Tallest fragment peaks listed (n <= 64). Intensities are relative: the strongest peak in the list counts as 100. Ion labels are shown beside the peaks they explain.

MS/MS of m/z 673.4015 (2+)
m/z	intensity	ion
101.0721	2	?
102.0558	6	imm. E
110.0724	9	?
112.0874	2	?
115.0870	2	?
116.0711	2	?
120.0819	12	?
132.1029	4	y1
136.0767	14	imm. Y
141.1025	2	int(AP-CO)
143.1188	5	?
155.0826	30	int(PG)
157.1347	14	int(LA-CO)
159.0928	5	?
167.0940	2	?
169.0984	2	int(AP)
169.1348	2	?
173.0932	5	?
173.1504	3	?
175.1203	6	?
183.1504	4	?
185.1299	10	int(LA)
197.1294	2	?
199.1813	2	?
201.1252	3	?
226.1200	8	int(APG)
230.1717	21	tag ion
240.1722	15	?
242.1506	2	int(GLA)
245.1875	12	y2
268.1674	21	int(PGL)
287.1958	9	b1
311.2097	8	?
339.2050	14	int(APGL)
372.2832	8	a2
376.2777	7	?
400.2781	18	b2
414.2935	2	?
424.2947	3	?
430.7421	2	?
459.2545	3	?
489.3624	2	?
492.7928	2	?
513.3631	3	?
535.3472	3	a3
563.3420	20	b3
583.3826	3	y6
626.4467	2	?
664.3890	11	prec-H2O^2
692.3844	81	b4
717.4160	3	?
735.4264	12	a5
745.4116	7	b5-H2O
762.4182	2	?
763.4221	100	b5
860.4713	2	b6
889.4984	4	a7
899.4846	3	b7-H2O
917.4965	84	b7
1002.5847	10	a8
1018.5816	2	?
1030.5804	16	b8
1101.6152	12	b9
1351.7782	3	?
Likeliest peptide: (tmt)-GIYEAPGLALL, 0.99
Elemental formula: C61[13C]4H105N12[15N]O17 | Source protein: Argininosuccinate synthase (argG, Q0JY61) | Protein's organism: Cupriavidus necator | Peptide ends: one end was not made by the enzyme | Stretches of unproven order: none

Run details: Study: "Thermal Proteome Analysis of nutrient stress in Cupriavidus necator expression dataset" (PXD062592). Taxon: Cupriavidus necator H16. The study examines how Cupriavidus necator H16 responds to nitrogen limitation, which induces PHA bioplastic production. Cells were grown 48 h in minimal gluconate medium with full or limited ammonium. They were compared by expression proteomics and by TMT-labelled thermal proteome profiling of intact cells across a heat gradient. Sample conditions: strain: H16; material: cells. The digest was prepared with trypsin. Instrument | Q Exactive. Charge deconvolution was applied to those fragments whose charge was readable.